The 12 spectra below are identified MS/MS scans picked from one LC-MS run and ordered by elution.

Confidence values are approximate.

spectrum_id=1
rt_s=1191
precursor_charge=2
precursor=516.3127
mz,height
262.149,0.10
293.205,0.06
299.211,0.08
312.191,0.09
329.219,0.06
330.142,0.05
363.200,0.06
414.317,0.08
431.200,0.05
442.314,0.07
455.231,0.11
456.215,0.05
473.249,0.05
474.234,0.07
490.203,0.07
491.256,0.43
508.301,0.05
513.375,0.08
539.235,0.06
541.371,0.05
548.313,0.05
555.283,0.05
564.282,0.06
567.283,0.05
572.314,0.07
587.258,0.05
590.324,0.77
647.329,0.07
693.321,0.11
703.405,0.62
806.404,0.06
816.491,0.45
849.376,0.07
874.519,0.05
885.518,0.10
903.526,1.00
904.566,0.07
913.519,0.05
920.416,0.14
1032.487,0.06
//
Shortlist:
  KSLLVQTSR - very strong, 99%
Precursor mass error: -2.6 ppm
Share of listed intensity explained: 70%
What each peak is: y2 (262.15); b3-NH3 (312.19); b3 (329.22); y3 (363.20); y4-H2O (473.25); y4-NH3 (474.23); y4 (491.26); a5 (513.38); b5 (541.37); y5-H2O (572.31); y5 (590.32); y6 (703.41); y7 (816.49); y8-H2O (885.52); y8 (903.53)

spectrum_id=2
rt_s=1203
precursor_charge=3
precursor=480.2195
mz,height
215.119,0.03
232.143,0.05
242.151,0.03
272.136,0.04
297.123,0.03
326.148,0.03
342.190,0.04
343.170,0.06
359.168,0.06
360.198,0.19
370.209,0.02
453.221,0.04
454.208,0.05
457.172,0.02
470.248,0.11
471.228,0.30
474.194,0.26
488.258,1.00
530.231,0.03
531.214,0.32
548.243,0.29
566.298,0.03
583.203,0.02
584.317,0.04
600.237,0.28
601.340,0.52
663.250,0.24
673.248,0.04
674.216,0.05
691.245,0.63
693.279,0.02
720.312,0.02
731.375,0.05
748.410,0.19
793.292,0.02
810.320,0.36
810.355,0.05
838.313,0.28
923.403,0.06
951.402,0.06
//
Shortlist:
  RDSDGC(cam)FIQQGR - very strong, 99%
Precursor mass error: -3.6 ppm
Share of listed intensity explained: 83%
What each peak is: y2 (232.14); internal IQ (242.15); b2 (272.14); y3-H2O (342.19); y3-NH3 (343.17); b3 (359.17); y3 (360.20); internal IQQ (370.21); b4-NH3 (457.17); y4-H2O (470.25); y4-NH3 (471.23); b4 (474.19); y4 (488.26); b5 (531.21); y5-NH3 (584.32); y5 (601.34); a6 (663.25); b6-NH3 (674.22); b6 (691.25); y6-NH3 (731.38); y6 (748.41); a7 (810.32); b7 (838.31); a8 (923.40); b8 (951.40)

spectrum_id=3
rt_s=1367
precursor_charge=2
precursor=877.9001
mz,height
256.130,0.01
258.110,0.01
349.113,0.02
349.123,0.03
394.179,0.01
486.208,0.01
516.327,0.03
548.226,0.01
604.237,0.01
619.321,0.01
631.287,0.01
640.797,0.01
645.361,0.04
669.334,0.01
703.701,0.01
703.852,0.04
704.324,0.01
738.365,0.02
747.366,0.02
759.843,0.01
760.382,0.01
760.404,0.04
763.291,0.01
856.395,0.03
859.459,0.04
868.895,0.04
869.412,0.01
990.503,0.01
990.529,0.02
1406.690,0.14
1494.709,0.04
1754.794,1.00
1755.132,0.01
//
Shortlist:
  TC(cam)SPGTYEVDEGGVRK - strong, 90%
Precursor mass error: -4.8 ppm
Share of listed intensity explained: 83%
What each peak is: internal PGT (256.13); b3 (349.11); y5 (516.33); b6 (604.24); y6 (645.36); y13++ (703.85); y14-H2O++ (738.37); y14++ (747.37); y7 (760.40); y8 (859.46); prec-H2O++ (868.90); y13 (1406.69); prec (1754.79)

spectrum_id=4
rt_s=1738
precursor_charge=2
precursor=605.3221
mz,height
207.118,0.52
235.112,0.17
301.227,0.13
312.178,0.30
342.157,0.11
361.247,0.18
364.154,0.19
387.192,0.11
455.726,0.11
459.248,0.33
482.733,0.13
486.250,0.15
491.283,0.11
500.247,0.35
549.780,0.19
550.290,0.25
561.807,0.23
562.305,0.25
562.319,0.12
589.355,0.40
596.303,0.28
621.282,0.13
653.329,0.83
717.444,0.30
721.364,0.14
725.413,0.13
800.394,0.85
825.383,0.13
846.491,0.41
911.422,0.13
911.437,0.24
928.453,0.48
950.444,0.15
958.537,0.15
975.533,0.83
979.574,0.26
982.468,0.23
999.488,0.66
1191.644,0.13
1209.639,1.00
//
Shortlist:
  SFEEKVETLK - very strong, 99%
Precursor mass error: +0.6 ppm
Share of listed intensity explained: 36%
What each peak is: b2 (235.11); y3 (361.25); b3 (364.15); y9++ (561.81); y9++ M+1 (562.31); y5 (589.36); b5 (621.28); y6 (717.44); y7 (846.49); b8 (950.44); y8 (975.53); prec (1209.64)

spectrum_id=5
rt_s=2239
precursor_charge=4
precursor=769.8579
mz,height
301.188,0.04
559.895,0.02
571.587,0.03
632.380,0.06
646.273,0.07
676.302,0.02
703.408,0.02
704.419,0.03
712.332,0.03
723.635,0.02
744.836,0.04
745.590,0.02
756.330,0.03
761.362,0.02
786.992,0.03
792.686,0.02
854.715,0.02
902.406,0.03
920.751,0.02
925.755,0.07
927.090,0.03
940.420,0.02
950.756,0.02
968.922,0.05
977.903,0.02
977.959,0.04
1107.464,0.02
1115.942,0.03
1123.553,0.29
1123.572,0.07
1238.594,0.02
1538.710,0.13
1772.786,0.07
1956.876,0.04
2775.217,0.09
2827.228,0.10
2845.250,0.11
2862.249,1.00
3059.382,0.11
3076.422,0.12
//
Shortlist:
  TLSAGSHAEHEGKPYC(cam)NNPC(cam)YAALFGPK - strong, 90%
Precursor mass error: +1.9 ppm
Share of listed intensity explained: 60%
What each peak is: y3 (301.19); y6 (632.38); internal PC(cam)YAAL (676.30); y7 (703.41); y13++ (756.33); y25+++ (925.76); b18-NH3++ (968.92); y10 (1123.55); y17 (1956.88); y25 (2775.22); y26-NH3 (2845.25); y26 (2862.25)

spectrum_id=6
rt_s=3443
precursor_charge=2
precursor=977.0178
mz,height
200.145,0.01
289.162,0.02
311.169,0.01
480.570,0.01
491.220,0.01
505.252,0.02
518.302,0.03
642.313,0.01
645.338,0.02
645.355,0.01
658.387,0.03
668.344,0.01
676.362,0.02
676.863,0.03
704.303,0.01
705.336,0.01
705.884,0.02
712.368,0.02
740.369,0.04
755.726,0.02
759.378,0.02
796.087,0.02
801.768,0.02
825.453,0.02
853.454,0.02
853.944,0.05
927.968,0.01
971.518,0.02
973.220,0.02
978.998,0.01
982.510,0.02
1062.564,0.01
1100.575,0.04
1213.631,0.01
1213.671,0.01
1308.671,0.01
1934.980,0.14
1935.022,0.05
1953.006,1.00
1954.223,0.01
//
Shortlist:
  VFEGLGHLEVLNLENNR - strong, 90%
Precursor mass error: +4.8 ppm
Share of listed intensity explained: 14%
What each peak is: y2 (289.16); y5 (645.34); b7 (740.37); y6 (759.38); b8 (853.45); y15++ (853.94); y8 (971.52); b9 (982.51); y9 (1100.58); y10 (1213.67); b12 (1308.67)

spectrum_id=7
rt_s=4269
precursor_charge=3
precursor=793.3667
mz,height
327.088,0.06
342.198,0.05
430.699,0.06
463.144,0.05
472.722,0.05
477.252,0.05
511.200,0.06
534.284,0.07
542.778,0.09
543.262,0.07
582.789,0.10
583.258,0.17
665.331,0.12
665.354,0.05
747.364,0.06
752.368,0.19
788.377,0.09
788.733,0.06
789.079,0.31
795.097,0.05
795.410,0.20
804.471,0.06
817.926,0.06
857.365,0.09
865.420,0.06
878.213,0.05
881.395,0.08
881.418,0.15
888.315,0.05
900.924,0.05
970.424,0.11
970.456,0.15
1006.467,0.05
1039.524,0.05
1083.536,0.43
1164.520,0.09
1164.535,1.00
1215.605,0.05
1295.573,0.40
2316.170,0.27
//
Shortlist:
  MHVTLC(cam)DLIMPWESMSATQK - strong, 90%
Precursor mass error: -6.6 ppm
Share of listed intensity explained: 48%
What each peak is: y5 (534.28); y6 (665.33); y7 (752.37); b7 (857.37); y8 (881.40); b8 (970.46); b9 (1083.54); y10 (1164.54); y11 (1295.57)

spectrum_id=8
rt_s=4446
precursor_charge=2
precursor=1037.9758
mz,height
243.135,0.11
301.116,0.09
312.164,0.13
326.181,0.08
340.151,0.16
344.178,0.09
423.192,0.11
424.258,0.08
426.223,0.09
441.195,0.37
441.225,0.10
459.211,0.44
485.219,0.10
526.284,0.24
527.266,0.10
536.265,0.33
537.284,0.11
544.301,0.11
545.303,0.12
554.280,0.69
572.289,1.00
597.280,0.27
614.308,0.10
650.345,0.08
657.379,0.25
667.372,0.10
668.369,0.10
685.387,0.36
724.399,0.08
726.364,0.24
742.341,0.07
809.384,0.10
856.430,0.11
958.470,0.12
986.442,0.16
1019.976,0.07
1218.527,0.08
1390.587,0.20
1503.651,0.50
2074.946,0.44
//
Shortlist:
  ELDTLISDSMMELQMYR - strong, 90%
Precursor mass error: -2.4 ppm
Share of listed intensity explained: 60%
What each peak is: b2 (243.14); b3-H2O (340.15); b4-H2O (441.20); b4 (459.21); a5 (544.30); b5-H2O (554.28); b5 (572.29); y4 (597.28); b6-H2O (667.37); b6 (685.39); b11-H2O (1218.53); y11 (1390.59); y12 (1503.65); prec (2074.95)

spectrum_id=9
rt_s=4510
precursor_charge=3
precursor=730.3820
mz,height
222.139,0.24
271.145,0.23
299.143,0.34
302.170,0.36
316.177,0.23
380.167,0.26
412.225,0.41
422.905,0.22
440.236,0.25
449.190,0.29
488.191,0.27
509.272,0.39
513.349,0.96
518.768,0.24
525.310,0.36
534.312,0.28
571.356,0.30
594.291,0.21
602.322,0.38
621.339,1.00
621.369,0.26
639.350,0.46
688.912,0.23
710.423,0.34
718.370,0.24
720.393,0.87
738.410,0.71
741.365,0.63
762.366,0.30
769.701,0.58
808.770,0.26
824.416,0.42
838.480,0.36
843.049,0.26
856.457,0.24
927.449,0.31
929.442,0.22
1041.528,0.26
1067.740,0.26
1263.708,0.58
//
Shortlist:
  HSTLLSVPNSLLWTMFSQK - strong, 90%
Precursor mass error: -5.0 ppm
Share of listed intensity explained: 39%
What each peak is: internal STL (302.17); internal TMF (380.17); y4 (509.27); b10++ (518.77); b5-H2O (534.31); b6-H2O (621.34); b6 (639.35); a7 (710.42); b7-H2O (720.39); b7 (738.41); y6 (741.37); y7 (927.45)

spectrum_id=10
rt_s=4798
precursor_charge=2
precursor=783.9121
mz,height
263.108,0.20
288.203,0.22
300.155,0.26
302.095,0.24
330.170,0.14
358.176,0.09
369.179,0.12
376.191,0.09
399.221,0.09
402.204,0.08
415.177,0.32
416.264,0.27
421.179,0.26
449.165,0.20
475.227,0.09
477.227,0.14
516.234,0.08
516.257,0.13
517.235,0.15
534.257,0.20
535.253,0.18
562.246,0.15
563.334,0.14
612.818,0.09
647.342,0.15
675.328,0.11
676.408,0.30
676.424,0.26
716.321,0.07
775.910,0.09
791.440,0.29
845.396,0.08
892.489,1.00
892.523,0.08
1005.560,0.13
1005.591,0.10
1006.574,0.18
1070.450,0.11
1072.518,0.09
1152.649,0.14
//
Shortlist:
  IGEDFLTDLFQLR - very strong, 99%
Precursor mass error: +0.4 ppm
Share of listed intensity explained: 58%
What each peak is: y2 (288.20); b3 (300.16); internal GED (302.10); b4 (415.18); y3 (416.26); internal GEDF (449.17); a5 (534.26); b5 (562.25); y4 (563.33); a6 (647.34); b6 (675.33); y5 (676.41); y6 (791.44); y7 (892.49); y8 (1005.56); y9 (1152.65)

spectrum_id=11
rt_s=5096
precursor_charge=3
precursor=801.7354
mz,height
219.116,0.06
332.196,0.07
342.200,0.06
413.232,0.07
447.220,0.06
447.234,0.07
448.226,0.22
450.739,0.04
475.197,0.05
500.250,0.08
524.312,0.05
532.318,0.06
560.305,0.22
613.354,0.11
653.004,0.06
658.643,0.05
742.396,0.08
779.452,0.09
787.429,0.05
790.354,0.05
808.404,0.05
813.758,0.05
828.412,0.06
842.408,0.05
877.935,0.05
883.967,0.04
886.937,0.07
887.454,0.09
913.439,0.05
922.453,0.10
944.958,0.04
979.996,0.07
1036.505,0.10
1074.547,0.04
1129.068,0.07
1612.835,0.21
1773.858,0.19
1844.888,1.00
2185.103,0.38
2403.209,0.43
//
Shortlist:
  FALDIAC(cam)GMAFLHTLEPMIPR - strong, 90%
Precursor mass error: -4.4 ppm
Share of listed intensity explained: 44%
What each peak is: b2 (219.12); b3 (332.20); internal LDI (342.20); b4 (447.22); a5 (532.32); b5 (560.31); y5 (613.35); y6 (742.40); y15-H2O++ (877.94); y15++ (886.94); y16-H2O++ (913.44); y16++ (922.45); y18++ (1036.51); y14 (1612.84); y19 (2185.10); prec (2403.21)

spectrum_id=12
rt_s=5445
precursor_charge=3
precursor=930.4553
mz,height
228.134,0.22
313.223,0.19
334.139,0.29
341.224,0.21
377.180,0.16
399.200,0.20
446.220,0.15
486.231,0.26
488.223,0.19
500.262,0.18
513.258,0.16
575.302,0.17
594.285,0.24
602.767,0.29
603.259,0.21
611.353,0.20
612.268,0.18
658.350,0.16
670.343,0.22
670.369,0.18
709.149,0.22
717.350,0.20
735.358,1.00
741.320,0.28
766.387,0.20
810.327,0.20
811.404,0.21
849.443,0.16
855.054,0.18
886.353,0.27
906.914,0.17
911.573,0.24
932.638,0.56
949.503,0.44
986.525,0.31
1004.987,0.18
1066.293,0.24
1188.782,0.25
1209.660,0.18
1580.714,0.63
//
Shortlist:
  NLGNSC(cam)YLNSVMQVLFTIPDFQTK - strong, 90%
Precursor mass error: -4.4 ppm
Share of listed intensity explained: 32%
What each peak is: b2 (228.13); internal FQT (377.18); b4 (399.20); b5 (486.23); y6-H2O (717.35); y6 (735.36); y8 (949.50); y10 (1209.66); b14 (1580.71)

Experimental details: The study characterises the host–parasite interface between Ligula intestinalis plerocercoids and their fish host, the common bream. Proteomes of tegumental washes from the parasite surface and of body cavity washes from infected and uninfected bream were compared, with each sample run in duplicate. Washes in PBS with protease inhibitors; SDS lysis, TCEP reduction, chloroacetamide alkylation, S-Trap trypsin digestion; nano-LC on Aurora C18 column, 70-min gradient; timsTOF Pro positive-mode DDA-PASEF. Sample conditions: extract: PBS wash with protease inhibitors. For digestion, trypsin was used. Note that the instrument was timsTOF Pro.